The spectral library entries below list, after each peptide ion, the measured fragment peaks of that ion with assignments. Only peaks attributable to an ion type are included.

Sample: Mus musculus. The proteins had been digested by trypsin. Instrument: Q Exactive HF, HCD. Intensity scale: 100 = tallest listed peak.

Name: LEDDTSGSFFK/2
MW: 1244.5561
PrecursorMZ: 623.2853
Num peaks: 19
102.055 14 E immonium
120.081 18 F immonium
129.102 27 y1-H2O
130.086 16 y1-NH3
147.113 31 y1
215.139 100 a2
243.134 41 b2
294.181 17 y2
358.162 8 b3
441.250 12 y3
528.282 5 y4
585.304 14 y5
672.333 22 y6
773.382 23 y7
888.410 16 y8
985.435 9 y9-H2O
1003.433 58 y9
1114.464 10 y10-H2O
1132.476 24 y10
Estimated probability: 0.99

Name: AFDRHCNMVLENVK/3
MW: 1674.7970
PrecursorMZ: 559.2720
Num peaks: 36
104.054 13 M immonium
110.072 11 H immonium
120.081 40 F immonium
129.102 34 y1-H2O
130.087 31 y1-NH3
147.113 56 y1
191.118 28 a2
213.160 8 VL internal
215.140 9 LE-CO internal
243.134 17 LE internal
246.181 16 y2
314.154 17 b5^2+
343.199 9 y3-NH3
357.177 21 LEN internal
360.225 16 y3
365.657 14 b6^2+
414.170 10 b7-NH3^2+
422.680 100 b7^2+
456.246 8 VLEN internal
471.254 8 y4-H2O
488.201 52 b8^2+
489.268 20 y4
490.249 11 b4
537.732 23 b9^2+
594.274 12 b10^2+
602.351 65 y5
627.301 9 b5
658.799 11 b11^2+
701.422 31 y6
729.350 18 y12^2+
802.884 8 y13^2+
803.387 9 y13^2+ 13C
832.457 9 y7
844.348 18 b7
975.393 12 b8
1074.469 9 b9
Estimated probability: 0.99

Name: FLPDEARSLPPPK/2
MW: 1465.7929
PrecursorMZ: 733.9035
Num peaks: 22
102.055 6 E immonium
120.081 32 F immonium
129.102 21 y1-H2O
130.086 10 y1-NH3
147.113 22 y1
227.066 13 DE-H2O internal
233.165 45 a2
244.166 12 y2
245.078 9 DE internal
261.159 17 b2
316.114 69 DEA internal
341.218 32 y3
438.272 42 y4
497.787 9 y9^2+
563.802 7 b10^2+
603.826 100 y11^2+
612.324 5 b11^2+
660.374 10 y12^2+
916.453 6 b8
1001.534 10 a9
1029.536 33 b9
1206.646 51 y11
Estimated probability: 0.99